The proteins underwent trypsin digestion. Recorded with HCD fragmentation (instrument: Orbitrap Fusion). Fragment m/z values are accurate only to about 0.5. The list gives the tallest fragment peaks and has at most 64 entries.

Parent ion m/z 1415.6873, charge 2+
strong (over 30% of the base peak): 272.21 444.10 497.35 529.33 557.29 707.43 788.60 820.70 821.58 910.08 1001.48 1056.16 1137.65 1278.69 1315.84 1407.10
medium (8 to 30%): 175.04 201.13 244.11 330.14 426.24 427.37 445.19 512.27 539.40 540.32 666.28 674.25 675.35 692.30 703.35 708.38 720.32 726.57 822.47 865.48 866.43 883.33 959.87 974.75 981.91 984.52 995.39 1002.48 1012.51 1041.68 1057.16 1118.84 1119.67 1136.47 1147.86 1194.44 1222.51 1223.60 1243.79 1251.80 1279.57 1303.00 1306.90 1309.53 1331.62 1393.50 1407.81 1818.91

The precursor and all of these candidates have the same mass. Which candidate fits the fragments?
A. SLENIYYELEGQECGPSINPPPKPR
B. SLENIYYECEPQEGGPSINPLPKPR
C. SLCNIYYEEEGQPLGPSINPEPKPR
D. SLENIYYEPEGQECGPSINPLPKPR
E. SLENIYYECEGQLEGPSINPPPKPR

Answer: D

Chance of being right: 0.99
Peak assignments: 175.04 is y1, 272.21 is y2, 497.35 is y4, 707.43 is y6, 1118.84 is y10, 1278.69 is y12, 1407.81 is y13, 1818.91 is y17, 910.08 is y17++, 974.75 is y18++, 1056.16 is y19++, 1137.65 is y20++, 1315.84 is y23++, 201.13 is b2, 330.14 is b3, 444.10 is b4, 557.29 is b5, 720.32 is b6, 883.33 is b7, 1012.51 is b8, 426.24 is b4-H2O, 539.40 is b5-H2O, 540.32 is b5-NH3, 703.35 is b6-NH3, 865.48 is b7-H2O, 995.39 is b8-NH3, 529.33 is a5, 692.30 is a6, 984.52 is a8, 1407.10 is p-H2O++, 445.19 is b4 iso1, 708.38 is y6 iso1, 1119.67 is y10 iso1, 1279.57 is y12 iso1